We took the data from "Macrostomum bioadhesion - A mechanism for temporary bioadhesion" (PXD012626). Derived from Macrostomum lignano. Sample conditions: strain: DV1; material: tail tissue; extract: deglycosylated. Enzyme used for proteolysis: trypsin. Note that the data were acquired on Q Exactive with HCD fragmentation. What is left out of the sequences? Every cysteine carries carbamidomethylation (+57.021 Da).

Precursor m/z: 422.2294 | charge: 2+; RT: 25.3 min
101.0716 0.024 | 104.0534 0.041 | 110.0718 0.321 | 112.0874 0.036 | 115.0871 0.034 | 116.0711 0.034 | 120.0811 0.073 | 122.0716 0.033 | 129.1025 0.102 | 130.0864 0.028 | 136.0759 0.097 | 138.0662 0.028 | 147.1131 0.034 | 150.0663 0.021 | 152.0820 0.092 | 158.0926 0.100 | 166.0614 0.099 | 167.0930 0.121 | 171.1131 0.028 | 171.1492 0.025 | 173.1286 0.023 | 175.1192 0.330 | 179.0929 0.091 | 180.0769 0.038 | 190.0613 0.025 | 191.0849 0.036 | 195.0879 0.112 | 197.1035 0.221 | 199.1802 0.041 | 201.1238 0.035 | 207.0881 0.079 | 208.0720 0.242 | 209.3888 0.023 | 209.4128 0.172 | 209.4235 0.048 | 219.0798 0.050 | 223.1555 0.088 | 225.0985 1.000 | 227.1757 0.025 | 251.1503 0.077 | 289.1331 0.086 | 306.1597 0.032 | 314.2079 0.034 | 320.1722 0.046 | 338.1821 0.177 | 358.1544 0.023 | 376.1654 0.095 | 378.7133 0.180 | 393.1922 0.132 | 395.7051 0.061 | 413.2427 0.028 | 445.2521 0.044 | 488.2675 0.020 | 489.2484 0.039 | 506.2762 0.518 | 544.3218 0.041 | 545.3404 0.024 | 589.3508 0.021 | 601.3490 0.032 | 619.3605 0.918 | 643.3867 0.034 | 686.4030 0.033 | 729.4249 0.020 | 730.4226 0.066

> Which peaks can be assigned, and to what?
175.1192  y1
306.1597  y2
393.1922  y3
506.2762  y4
619.3605  y5
378.7133  y6(2+)
225.0985  b2
338.1821  b3
158.0926  y1-17
289.1331  y2-17
376.1654  y3-17
488.2675  y4-18
489.2484  y4-17
601.3490  y5-18
207.0881  b2-18
320.1722  b3-18
197.1035  a2
173.1286  int LS-28
191.0849  int SM-28
199.1802  int LL-28
201.1238  int LS
219.0798  int SM
223.1555  int HL-28
227.1757  int LL
251.1503  int HL
314.2079  int LLS
445.2521  int LLSM
104.0534  M immonium
110.0718  H immonium
112.0874  R-17 immonium

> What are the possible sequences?
SHLLSMR
Confidence: 99%

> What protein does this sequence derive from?
acetyl-CoA C-acyltransferase (BOX15_Mlig020026g3, A0A267DFU4), residues 182 to 188; number of other genes with the same peptide: 3.

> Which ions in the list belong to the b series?
b2 and b3.

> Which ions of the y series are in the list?
y1, y2, y3, y4, y5 and y6.